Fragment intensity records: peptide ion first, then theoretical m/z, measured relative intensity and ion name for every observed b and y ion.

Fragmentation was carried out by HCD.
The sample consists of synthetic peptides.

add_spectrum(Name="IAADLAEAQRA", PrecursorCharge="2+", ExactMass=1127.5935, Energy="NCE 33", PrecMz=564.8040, msms=[(185.128, 100, "b2"), (246.156, 7, "y2"), (256.166, 15, "b3"), (371.193, 45, "b4"), (374.215, 11, "y3"), (379.711, 2, "y7²⁺"), (445.252, 34, "y4"), (484.277, 5, "b5"), (555.314, 2, "b6"), (574.294, 57, "y5"), (645.331, 92, "y6"), (758.416, 40, "y7"), (873.442, 39, "y8"), (944.480, 70, "y9"), (1015.517, 35, "y10")])

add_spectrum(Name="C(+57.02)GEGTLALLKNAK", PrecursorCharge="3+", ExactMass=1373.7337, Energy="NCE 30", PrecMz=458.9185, msms=[(147.113, 25, "y1"), (218.059, 31, "b2"), (218.150, 7, "y2"), (287.190, 8, "y5²⁺"), (332.193, 43, "y3"), (343.732, 21, "y6²⁺"), (347.102, 27, "b3"), (379.250, 40, "y7²⁺"), (404.123, 4, "b4"), (435.792, 31, "y8²⁺"), (460.288, 64, "y4"), (486.316, 12, "y9²⁺"), (505.171, 16, "b5"), (514.827, 76, "y10²⁺"), (573.372, 100, "y5"), (579.348, 29, "y11²⁺"), (607.859, 46, "y12²⁺"), (618.255, 10, "b6"), (686.456, 78, "y6"), (689.292, 9, "b7"), (757.493, 76, "y7"), (802.376, 3, "b8"), (870.577, 17, "y8"), (1028.646, 4, "y10")])

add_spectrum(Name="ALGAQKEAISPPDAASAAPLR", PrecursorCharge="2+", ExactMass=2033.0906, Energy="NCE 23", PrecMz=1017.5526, msms=[(882.504, 50, "b9"), (969.536, 50, "b10"), (1065.569, 100, "y11"), (1152.601, 75, "y12")])

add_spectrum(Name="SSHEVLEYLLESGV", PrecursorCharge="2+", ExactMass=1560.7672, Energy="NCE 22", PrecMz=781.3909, msms=[(118.086, 20, "y1"), (175.108, 22, "y2"), (262.140, 78, "y3"), (391.182, 50, "y4"), (504.266, 44, "y5"), (529.761, 27, "b9²⁺"), (540.241, 13, "b5"), (586.303, 65, "b10²⁺"), (617.350, 22, "y6"), (650.825, 100, "b11²⁺"), (653.325, 24, "b6"), (694.341, 68, "b12²⁺"), (722.851, 33, "b13²⁺"), (780.414, 18, "y7"), (782.368, 41, "b7"), (909.456, 14, "y8"), (945.431, 52, "b8"), (1058.515, 90, "b9"), (1171.599, 78, "b10"), (1300.642, 69, "b11")])

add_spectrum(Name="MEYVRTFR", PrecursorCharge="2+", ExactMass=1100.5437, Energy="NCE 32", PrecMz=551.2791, msms=[(175.119, 76, "y1"), (261.090, 71, "b2"), (290.172, 4, "y4²⁺"), (322.187, 8, "y2"), (339.706, 8, "y5²⁺"), (421.238, 100, "y6²⁺"), (423.235, 22, "y3"), (424.154, 19, "b3"), (485.759, 10, "y7²⁺"), (579.336, 5, "y4"), (679.323, 8, "b5"), (780.371, 8, "b6"), (841.468, 6, "y6"), (927.439, 19, "b7"), (970.510, 3, "y7")])

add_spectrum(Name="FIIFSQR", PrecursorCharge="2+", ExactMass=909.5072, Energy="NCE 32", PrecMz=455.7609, msms=[(175.119, 9, "y1"), (261.160, 26, "b2"), (303.178, 2, "y2"), (390.210, 16, "y3"), (537.278, 50, "y4"), (650.362, 100, "y5"), (763.446, 7, "y6")])

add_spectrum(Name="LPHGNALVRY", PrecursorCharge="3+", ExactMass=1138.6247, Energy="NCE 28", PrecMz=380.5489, msms=[(182.081, 3, "y1"), (219.129, 1, "y3²⁺"), (260.137, 1, "b5²⁺"), (275.671, 3, "y4²⁺"), (295.656, 2, "b6²⁺"), (338.182, 11, "y2"), (348.203, 2, "b3"), (405.224, 1, "b4"), (437.251, 100, "y3"), (465.251, 29, "y8²⁺"), (513.778, 29, "y9²⁺"), (519.267, 6, "b5"), (550.335, 22, "y4"), (590.305, 35, "b6"), (621.372, 5, "y5"), (703.389, 1, "b7"), (735.415, 3, "y6"), (792.436, 19, "y7"), (929.495, 2, "y8")])

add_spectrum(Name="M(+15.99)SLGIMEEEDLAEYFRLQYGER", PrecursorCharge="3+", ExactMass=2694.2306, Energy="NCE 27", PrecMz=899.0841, msms=[(175.119, 6, "y1"), (235.075, 31, "b2"), (348.159, 25, "b3"), (405.180, 11, "b4"), (518.264, 8, "b5"), (716.354, 8, "y11²⁺"), (765.389, 4, "y6"), (772.896, 18, "y12²⁺"), (830.410, 7, "y13²⁺"), (894.931, 10, "y14²⁺"), (959.453, 18, "y15²⁺"), (1023.974, 37, "y16²⁺"), (1089.494, 100, "y17²⁺"), (1146.036, 20, "y18²⁺"), (1174.547, 90, "y19²⁺"), (1231.089, 24, "y20²⁺"), (1274.605, 8, "y21²⁺")])

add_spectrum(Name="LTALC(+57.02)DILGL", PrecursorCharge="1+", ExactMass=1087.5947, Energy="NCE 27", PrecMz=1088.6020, msms=[(286.176, 13, "b3"), (399.260, 19, "b4"), (674.318, 100, "b6"), (787.402, 91, "b7"), (900.486, 24, "b8"), (957.507, 39, "b9")])

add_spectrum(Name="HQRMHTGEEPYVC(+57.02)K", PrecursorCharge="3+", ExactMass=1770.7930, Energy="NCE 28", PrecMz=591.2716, msms=[(136.075, 3, "Y immonium"), (147.113, 30, "y1"), (266.125, 11, "b2"), (307.143, 81, "y2"), (333.668, 5, "y5²⁺"), (345.666, 22, "b5²⁺"), (396.190, 22, "b6²⁺"), (406.212, 14, "y3"), (424.701, 8, "b7²⁺"), (489.222, 16, "b8²⁺"), (553.266, 8, "b4"), (553.743, 62, "b9²⁺"), (569.275, 8, "y4"), (602.270, 30, "b10²⁺"), (666.328, 41, "y5"), (683.802, 100, "b11²⁺"), (690.325, 24, "b5"), (733.336, 70, "b12²⁺"), (753.845, 14, "y12²⁺"), (795.371, 11, "y6"), (813.351, 16, "b13²⁺"), (817.874, 46, "y13²⁺"), (981.435, 19, "y8"), (1106.480, 5, "b9")])

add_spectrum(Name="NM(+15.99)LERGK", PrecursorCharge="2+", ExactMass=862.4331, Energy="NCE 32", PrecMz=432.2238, msms=[(147.113, 6, "y1"), (204.134, 4, "y2"), (262.086, 28, "b2"), (301.685, 3, "y5²⁺"), (360.235, 14, "y3"), (375.202, 23, "y6²⁺"), (489.278, 42, "y4"), (602.362, 100, "y5"), (749.397, 7, "y6")])

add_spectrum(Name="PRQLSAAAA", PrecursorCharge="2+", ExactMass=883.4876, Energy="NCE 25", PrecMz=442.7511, msms=[(161.092, 36, "y2"), (232.129, 5, "y3"), (254.161, 2, "b2"), (291.672, 3, "b5²⁺"), (327.190, 20, "b6²⁺"), (362.709, 67, "b7²⁺"), (390.198, 2, "y5"), (398.227, 26, "b8²⁺"), (495.304, 6, "b4"), (582.336, 8, "b5"), (653.373, 32, "b6"), (724.410, 100, "b7"), (795.447, 18, "b8")])

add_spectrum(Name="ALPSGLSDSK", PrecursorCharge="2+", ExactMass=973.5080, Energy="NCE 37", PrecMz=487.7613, msms=[(147.113, 11, "y1"), (185.128, 14, "b2"), (234.145, 76, "y2"), (349.172, 11, "y3"), (395.701, 33, "y8²⁺"), (436.204, 30, "y4"), (549.288, 8, "y5"), (606.309, 44, "y6"), (693.341, 100, "y7"), (790.394, 47, "y8")])